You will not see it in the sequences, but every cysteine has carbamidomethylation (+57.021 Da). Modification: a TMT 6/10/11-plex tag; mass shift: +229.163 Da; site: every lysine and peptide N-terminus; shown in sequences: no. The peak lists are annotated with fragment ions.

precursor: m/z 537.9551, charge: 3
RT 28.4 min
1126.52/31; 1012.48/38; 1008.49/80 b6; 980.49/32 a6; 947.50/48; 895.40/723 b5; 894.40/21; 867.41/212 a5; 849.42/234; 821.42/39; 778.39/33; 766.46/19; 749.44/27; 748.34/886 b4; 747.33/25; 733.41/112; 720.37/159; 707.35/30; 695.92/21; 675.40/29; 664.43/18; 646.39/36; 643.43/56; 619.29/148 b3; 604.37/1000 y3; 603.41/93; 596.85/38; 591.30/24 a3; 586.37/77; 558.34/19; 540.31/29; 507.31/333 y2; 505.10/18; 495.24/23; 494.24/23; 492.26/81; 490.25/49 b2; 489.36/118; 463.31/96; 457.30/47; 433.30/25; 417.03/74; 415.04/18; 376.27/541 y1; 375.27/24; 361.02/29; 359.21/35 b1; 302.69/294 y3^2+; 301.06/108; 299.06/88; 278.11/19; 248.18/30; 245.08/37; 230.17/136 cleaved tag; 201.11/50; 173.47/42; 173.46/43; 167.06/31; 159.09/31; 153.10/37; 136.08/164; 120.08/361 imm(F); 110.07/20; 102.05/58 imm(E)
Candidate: EMEEFIPMK
Match confidence: high
Modified residues: only the fixed ones
Chemical formula: C67[13C]8H120N12[15N]2O20S2
Calculated mass: 1610.8454 Da
Error: -1.2 ppm
Bond coverage: 8 of 8
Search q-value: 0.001
Residues whose order the peaks leave open: none

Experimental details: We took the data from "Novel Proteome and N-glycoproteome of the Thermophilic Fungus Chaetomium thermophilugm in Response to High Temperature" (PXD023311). The specimen is from Thermochaetoides thermophila. Recorded for this sample: strain: CGMCC 3.17990; material: mycelium; medium: CCM medium; time: 3 days growth; temperature: 30, 50 and 55 °C mixed in one TMT set; fraction: 13. For digestion, trypsin was used. The measurements used Q Exactive Plus as the mass spectrometer and HCD for fragmentation.